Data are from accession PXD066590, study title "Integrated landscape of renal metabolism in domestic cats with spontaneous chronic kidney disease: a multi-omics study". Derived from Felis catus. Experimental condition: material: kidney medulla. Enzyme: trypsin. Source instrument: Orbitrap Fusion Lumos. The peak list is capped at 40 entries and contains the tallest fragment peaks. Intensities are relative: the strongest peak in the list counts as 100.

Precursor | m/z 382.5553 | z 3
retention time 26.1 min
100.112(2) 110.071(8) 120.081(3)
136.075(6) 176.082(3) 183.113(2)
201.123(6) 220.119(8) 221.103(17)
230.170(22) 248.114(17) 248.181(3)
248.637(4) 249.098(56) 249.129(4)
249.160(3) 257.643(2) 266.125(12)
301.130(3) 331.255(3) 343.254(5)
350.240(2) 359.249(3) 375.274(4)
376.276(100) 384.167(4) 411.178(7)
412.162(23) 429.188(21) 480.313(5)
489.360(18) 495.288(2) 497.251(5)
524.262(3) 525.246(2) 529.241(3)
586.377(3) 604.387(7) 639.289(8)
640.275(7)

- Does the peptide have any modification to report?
  Affirmative: a TMT 6/10/11-plex tag on K7.

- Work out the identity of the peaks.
  y1 +K(tmt) at 376.276, y2 +L at 489.360, y3 +D at 604.387, b2 +QH at 266.125, b3 +Y at 429.188, y1-NH3 at 359.249, y3-H2O at 586.377, b2-H2O at 248.114, b2-NH3 at 249.098, b3-H2O at 411.178, b3-NH3 at 412.162, b4-H2O at 524.262, b4-NH3 at 525.246, b5-H2O at 639.289, b5-NH3 at 640.275, internal HY at 301.130, internal HYID at 529.241, immonium H at 110.071, immonium Y at 136.075, tag ion at 230.170

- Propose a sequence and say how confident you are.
  1. QHYIDLK(tmt) - 99%